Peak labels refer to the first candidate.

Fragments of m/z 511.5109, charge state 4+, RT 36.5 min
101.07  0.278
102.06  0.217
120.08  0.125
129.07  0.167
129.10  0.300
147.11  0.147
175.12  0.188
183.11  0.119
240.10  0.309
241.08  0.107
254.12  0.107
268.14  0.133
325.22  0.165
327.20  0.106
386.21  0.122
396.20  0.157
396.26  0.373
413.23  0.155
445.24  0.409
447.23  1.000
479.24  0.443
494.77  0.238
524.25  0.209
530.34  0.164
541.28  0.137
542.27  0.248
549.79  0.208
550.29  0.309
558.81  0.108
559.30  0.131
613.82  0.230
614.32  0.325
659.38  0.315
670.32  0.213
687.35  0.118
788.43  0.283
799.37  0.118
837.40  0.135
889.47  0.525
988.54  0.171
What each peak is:
- 147.11: y1 +K
- 530.34: y4 +NLR
- 659.38: y5 +E
- 788.43: y6 +E
- 889.47: y7 +T
- 445.24: y7++
- 988.54: y8 +V
- 494.77: y8++
- 558.81: y9++ +Q
- 687.35: y11++ +EQ
- 542.27: b4
- 670.32: b5 +Q
- 799.37: b6 +E
- 129.10: y1-H2O
- 549.79: y9-H2O++
- 550.29: y9-NH3++
- 613.82: y10-H2O++
- 614.32: y10-NH3++
- 268.14: b2-H2O
- 396.20: b3-H2O
- 524.25: b4-H2O
- 102.06: a1
- 386.21: a3
- 413.23: RQQ internal
- 541.28: RQQQ internal
- 101.07: Imm-Q
- 559.30: y9++ 13C
ID: ERQQQEQQVTEENLRK (secure, 99%)
PTMs: none; Calculated monoisotopic mass: 2042.0141 Da; Mass error: +0.2 ppm; Backbone bonds with an ion: 10 of 15; Observed mass: 2042.014 Da; Stretches of unproven order: E1-Q4, N13-R15

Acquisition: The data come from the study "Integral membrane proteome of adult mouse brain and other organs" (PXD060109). Taxonomy: Mus musculus. Sample details: genotype: wild type; material: lung; extract: integral membrane fraction (carbonate-extracted); time: adult. The enzyme used for digestion was trypsin.